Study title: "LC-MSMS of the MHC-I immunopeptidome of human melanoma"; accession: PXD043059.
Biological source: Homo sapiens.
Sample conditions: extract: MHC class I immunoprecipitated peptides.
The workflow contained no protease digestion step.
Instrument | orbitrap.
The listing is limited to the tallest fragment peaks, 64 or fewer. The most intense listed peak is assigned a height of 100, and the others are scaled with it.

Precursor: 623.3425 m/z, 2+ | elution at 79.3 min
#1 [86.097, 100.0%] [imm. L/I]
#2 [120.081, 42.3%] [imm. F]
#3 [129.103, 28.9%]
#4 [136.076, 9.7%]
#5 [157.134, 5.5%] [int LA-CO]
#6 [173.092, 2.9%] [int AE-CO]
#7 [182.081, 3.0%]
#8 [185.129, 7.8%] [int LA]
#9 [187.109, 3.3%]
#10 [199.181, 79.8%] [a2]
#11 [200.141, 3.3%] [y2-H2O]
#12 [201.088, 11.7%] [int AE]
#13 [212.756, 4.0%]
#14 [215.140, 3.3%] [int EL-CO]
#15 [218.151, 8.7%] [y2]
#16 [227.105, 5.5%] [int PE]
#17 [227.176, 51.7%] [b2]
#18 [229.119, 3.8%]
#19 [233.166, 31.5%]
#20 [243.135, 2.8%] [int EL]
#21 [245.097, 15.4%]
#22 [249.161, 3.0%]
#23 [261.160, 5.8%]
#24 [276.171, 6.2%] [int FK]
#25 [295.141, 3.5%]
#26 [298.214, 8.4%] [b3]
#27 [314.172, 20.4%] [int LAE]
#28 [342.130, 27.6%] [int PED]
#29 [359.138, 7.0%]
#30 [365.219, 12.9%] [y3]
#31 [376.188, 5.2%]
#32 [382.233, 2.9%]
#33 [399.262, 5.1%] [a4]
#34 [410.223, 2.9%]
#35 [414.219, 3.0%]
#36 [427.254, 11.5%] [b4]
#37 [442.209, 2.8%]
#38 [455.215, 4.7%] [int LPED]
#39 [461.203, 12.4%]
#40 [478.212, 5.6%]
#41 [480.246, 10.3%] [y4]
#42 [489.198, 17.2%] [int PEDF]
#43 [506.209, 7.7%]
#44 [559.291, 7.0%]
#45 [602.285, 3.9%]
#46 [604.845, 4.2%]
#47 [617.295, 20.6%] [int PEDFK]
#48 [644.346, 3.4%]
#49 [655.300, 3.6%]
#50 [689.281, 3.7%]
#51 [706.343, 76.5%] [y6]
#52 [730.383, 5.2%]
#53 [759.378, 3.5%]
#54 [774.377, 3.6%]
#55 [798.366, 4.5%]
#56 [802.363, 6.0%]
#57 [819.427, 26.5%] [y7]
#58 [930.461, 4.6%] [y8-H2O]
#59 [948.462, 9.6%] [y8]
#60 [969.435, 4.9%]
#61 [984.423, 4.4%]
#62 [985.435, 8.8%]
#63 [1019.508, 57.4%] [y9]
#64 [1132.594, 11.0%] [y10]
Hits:
1. ILAELPEDFKA, 99%
Modified residues: none
Chemical formula: C58H92N12O18
Calculated monoisotopic mass: 1244.6653 Da
Error: +4.2 ppm
Explained intensity: 74%
Bond coverage: 8 of 10
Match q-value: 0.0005
Protein match: Probable ATP-dependent RNA helicase DDX60-like (DDX60L, Q5H9U9)
Position in protein: 1497-1507
Taxon: Homo sapiens
Observed mass: 1244.670 Da
Order taken from the database: P6-E7, K10-A11